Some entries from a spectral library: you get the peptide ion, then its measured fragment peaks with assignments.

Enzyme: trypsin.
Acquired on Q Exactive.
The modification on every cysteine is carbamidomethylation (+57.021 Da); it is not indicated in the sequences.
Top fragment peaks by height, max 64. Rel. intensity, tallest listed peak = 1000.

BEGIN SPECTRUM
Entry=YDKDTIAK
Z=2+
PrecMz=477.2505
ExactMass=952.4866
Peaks
119.049; 63
129.102; 486 = y1-H2O
130.086; 218 = y1-NH3
136.075; 1000 = Y immonium
147.043; 12
147.112; 262 = y1
155.117; 11
187.143; 19
200.138; 42 = y2-H2O
201.123; 11 = y2-NH3
207.113; 39
209.091; 16
217.082; 16 = int. DT
218.149; 182 = y2
226.118; 60
227.102; 14
233.091; 88
244.129; 72 = int. DK
251.102; 66 = a2
279.097; 36 = b2
312.154; 59 = int. DTI-H2O
315.167; 15
329.691; 17 = y6-NH3++
330.163; 30 = int. DTI
331.232; 24 = y3
338.204; 24 = y6++
341.146; 18
359.155; 38 = int. DKD
378.922; 42
432.281; 61 = y4
440.250; 11
442.193; 16
443.273; 13
443.332; 16
458.265; 14
460.201; 21 = int. DKDT
468.245; 16 = prec-H2O++
504.205; 30 = b4-H2O
522.220; 51 = b4
529.295; 11 = y5-H2O
545.295; 16
547.304; 135 = y5
555.277; 24
573.288; 10
605.255; 33 = b5-H2O
623.265; 57 = b5
675.401; 96 = y6
676.394; 18
790.427; 180 = y7
961.414; 13
END SPECTRUM
Estimated confidence: 99%

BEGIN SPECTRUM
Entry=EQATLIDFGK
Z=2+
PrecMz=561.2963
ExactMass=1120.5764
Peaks
84.045; 118 = E-H2O immonium
84.081; 141 = K-NH3 immonium
86.097; 1000 = L/I immonium
88.040; 51 = D immonium
101.071; 61 = Q immonium
102.056; 86 = a1
104.053; 59
110.072; 97
120.081; 245 = F immonium
129.066; 122
129.103; 133 = y1-H2O
130.086; 50 = y1-NH3
136.076; 118
147.113; 113 = y1
157.134; 39
173.104; 56
175.119; 214
183.113; 138
187.145; 53
197.129; 44
198.593; 45
199.181; 42
200.139; 60
201.123; 55
204.135; 91 = y2
211.108; 105
215.139; 48
228.135; 199
234.124; 47
240.098; 184 = b2-H2O
242.150; 70
250.118; 42
262.119; 44
268.166; 44
279.207; 51
285.228; 57
311.135; 42 = b3-H2O
317.176; 39
341.218; 60
351.203; 167 = y3
371.241; 40
375.235; 132
379.212; 59
394.172; 63
433.187; 44
466.231; 110 = y4
504.279; 115
579.315; 130 = y5
615.310; 52
632.336; 205
692.398; 110 = y6
694.315; 54
712.331; 41
724.410; 39
729.353; 101
746.380; 415
793.447; 90 = y7
808.402; 41
864.484; 78 = y8
893.449; 482
903.430; 70
990.464; 57
1007.491; 140
1018.464; 68
END SPECTRUM
Estimated confidence: 99%